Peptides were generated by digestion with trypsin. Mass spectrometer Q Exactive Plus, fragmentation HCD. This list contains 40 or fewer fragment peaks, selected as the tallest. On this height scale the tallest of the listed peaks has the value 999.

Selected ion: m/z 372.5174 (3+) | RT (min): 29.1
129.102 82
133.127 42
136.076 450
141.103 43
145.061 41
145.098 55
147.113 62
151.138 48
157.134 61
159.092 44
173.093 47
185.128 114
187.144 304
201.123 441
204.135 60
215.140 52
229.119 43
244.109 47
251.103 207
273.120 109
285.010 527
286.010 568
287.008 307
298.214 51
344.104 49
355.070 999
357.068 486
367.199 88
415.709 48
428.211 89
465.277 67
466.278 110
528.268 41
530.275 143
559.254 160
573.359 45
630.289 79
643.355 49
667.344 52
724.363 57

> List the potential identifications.
DIYDK(+114.04)YGK [very high]

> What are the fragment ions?
136.076 (immonium Y) | 201.123 (a2) | 367.199 (y3) | 129.102 (y1-H2O) | 147.113 (y1) | 204.135 (y2) | 724.363 (y5) | 229.119 (b2)